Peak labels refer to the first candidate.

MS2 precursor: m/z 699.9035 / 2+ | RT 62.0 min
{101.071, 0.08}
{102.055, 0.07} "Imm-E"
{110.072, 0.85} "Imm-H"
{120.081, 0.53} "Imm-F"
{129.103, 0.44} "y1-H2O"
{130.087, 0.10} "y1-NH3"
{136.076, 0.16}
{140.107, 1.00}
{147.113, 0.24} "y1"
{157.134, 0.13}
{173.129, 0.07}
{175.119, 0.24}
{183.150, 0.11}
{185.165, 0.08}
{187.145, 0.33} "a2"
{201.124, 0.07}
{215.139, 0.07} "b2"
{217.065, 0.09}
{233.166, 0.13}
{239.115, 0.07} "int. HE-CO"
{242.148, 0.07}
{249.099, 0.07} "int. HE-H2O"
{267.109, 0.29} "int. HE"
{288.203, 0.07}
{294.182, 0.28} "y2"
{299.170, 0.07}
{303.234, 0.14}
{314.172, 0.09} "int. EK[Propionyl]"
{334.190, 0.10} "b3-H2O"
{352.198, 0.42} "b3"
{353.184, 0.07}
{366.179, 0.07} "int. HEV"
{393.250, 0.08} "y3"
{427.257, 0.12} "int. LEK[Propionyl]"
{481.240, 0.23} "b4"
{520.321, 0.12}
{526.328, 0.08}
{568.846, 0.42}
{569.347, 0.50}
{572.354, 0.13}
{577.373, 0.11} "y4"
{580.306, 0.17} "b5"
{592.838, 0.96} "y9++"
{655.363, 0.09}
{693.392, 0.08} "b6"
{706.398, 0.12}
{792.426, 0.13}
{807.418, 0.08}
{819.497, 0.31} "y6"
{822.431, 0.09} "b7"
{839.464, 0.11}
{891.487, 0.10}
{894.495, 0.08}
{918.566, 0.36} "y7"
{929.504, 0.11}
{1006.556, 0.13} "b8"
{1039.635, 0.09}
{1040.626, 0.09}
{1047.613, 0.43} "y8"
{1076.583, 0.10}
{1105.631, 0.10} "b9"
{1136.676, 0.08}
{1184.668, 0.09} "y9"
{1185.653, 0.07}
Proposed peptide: TLHEVLEK[Propionyl]VFK, 90%
Calculated mass: 1397.7919 Da
Precursor mass error: +0.4 ppm
Matched intensity: 59%
Bond coverage: 9 of 10
Neutral mass: 1397.792 Da

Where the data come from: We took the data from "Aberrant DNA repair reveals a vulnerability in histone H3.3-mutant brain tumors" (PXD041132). The sample comes from Homo sapiens. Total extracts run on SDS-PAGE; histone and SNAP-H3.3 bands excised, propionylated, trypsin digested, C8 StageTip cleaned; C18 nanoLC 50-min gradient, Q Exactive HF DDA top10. Sample details: strain: U2OS; material: cells (histone gel bands from total extract). For digestion, trypsin was used. Tandem mass spectra were obtained on Q Exactive HF by means of HCD fragmentation.